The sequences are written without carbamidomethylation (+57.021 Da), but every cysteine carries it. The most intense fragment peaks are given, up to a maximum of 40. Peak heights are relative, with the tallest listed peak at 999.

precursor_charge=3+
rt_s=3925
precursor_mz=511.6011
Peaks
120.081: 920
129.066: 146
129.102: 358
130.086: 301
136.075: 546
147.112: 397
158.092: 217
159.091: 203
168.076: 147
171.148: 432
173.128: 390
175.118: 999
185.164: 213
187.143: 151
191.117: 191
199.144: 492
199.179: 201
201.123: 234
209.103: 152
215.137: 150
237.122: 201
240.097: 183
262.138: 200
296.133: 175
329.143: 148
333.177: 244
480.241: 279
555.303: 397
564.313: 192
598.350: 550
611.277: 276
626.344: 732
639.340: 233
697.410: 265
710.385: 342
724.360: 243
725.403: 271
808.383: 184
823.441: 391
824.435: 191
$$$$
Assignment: RPLMGAVAEQFADK (99%)
Modifications: none
Elemental formula: C67H109N19O20S
Precursor error: -0.1 ppm
Intensity explained: 50%
Backbone bonds with an ion: 7 of 13
Source protein: UDP-N-acetylmuramoyl-L-alanyl-D-glutamate--2,6-diaminopimelate ligase (murE, B4F116)
Protein's organism: Proteus mirabilis
Order not fixed by the main ion series: R1-G5, A8-Q10
Interpreted peaks:
120.081: imm(F)
129.102: y1-H2O
130.086: y1-NH3
147.112: y1
175.118: b3-H2O^2
262.138: y2
329.143: internal AEQ
333.177: y3
480.241: y4
555.303: b5
598.350: a6
626.344: b6
697.410: a7
725.403: b7
808.383: y7

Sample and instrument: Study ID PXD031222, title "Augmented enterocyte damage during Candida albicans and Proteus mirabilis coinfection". Organisms in this study: Candida albicans and Proteus mirabilis HI4320. Conditions of this sample: strain: HI4320; medium: KBM cell culture medium; treatment: none (unconditioned medium); time: 5 h. Cleaved with trypsin. The instrument was Q Exactive HF.